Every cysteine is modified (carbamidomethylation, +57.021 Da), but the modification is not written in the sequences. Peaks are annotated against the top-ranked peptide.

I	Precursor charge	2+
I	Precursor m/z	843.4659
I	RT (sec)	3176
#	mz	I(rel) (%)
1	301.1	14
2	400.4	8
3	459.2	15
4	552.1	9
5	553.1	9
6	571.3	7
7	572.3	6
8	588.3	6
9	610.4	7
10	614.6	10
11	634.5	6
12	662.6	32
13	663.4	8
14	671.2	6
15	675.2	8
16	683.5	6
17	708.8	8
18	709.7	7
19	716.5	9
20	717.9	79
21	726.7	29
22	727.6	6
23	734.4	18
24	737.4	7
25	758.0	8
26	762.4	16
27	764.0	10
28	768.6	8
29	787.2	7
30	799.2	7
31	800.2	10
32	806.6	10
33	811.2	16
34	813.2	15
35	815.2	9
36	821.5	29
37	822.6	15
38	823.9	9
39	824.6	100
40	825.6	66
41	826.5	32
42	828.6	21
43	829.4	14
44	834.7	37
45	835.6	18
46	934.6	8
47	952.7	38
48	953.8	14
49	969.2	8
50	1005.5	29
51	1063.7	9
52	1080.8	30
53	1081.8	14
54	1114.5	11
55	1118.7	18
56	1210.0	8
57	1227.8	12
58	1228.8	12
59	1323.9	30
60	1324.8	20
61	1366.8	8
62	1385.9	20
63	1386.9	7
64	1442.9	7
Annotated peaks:
301.1  y(3)
400.4  y(4)
459.2  b(5)-H2O
588.3  b(6)-H2O
614.6  y(6)
662.6  y(13)++
716.5  b(7)-H2O
726.7  y(14)++
727.6  y(7)
734.4  b(7)
800.2  y(15)++
806.6  y(8)-H2O
824.6  y(8)
825.6  y(8) isotope
834.7  prec-H2O++
934.6  y(9)-H2O
952.7  y(9)
953.8  y(9) isotope
1063.7  y(10)-NH3
1080.8  y(10)
1081.8  y(10) isotope
1210.0  y(11)
1323.9  y(13)
1324.8  y(13) isotope
1385.9  b(13)
1386.9  b(13) isotope
1442.9  b(14)
Leading candidate: SFQGGEQKPLTLVGPK, 0.99
Mods: none | Formula: C76H124N20O23 | Mass error: +1.4 ppm | Backbone bonds with an ion: 12 of 15 | Taxon: Staphylococcus aureus | Stretches of unproven order: T11-L12, P15-K16

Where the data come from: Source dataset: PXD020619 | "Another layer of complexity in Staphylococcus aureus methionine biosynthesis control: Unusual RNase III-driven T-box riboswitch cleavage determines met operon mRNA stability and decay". Species of origin: Staphylococcus aureus subsp. aureus str. Newman. Sample details: strain: Newman; material: cells; medium: chemically defined medium without methionine; treatment: methionine addition after methionine deprivation; dose: 10 mM methionine; time: 60 min after methionine addition; method: Orbitrap Elite, label-free. Digestion: trypsin. Acquired with CID fragmentation. Low-resolution MS/MS; allow 0.5 m/z on fragment masses.